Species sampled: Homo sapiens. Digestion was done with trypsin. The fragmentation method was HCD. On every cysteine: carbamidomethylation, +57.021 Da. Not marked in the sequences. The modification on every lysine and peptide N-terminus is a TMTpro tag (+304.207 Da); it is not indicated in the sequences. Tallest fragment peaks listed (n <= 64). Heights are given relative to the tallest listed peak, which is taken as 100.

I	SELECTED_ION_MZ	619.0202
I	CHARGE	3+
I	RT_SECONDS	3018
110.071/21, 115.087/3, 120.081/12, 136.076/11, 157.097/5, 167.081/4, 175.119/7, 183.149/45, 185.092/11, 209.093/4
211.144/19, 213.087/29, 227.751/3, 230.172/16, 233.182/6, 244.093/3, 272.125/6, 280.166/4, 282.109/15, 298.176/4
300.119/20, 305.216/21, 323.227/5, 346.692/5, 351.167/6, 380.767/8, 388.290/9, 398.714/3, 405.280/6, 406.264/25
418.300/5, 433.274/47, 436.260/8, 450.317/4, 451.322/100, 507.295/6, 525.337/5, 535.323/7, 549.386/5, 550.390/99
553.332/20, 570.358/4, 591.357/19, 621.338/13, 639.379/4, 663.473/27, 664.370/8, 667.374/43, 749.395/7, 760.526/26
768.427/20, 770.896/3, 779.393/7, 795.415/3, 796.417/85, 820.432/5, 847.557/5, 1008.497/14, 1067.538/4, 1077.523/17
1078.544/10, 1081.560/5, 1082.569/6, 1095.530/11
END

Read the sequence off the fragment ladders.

For precursor m/z 619.0202 and charge 3+: neutral mass 1854.039 Da.

y ladder from the C-terminus, baseline water + proton = 19.018:
y1 451.322: +432.304 = K(+304.21)
y2 550.390: +99.068 = V
y3 663.473: +113.083 = L/I
y4 760.526: +97.053 = P
y5 847.557: +87.031 = S
Last y ion to MH+: 1007.49 = an unread stretch

b ladder as read from the N-terminus, with a proton (1.007) as the base:
b1 406.264: +405.257 = T with the terminal +304.21
b2 553.332: +147.068 = F
b3 667.374: +114.042 = N
b4 796.417: +129.043 = E
b6 1008.497: +212.080 = tentatively D + P, order unknown
b7 1095.530: +87.033 = S

Putting the steps together: TFNE<gap 212.080>SPLVK. This is not a full sequence. Read L as L or I.

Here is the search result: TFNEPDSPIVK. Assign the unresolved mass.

PD weighs 212.080, for the gap of 212.080.
Total: 1854.038 Da calculated, 1854.039 Da from the precursor.

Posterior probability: 99%
Peak annotations: 451.322 [y1], 550.390 [y2], 796.417 [b4], 183.149 [internal-PI-CO], 667.374 [b3], 213.087 [internal-PD], 663.473 [y3], 760.526 [y4], 406.264 [b1], 305.216 [intact tag], 768.427 [a4], 553.332 [b2], 300.119 [internal-PDS], 211.144 [internal-PI], 1077.523 [b7-H2O], 282.109 [internal-PDS-H2O], 1008.497 [b6], 120.081 [immonium F], 1095.530 [b7], 185.092 [internal-SP], 380.767 [y4 2+], 779.393 [b4-NH3], 535.323 [b2-H2O], 525.337 [a2], 847.557 [y5], 157.097 [internal-SP-CO], 298.176 [internal-SPI], 1067.538 [a7], 280.166 [internal-SPI-H2O], 167.081 [internal-SP-H2O], 639.379 [a3], 244.093 [internal-NE]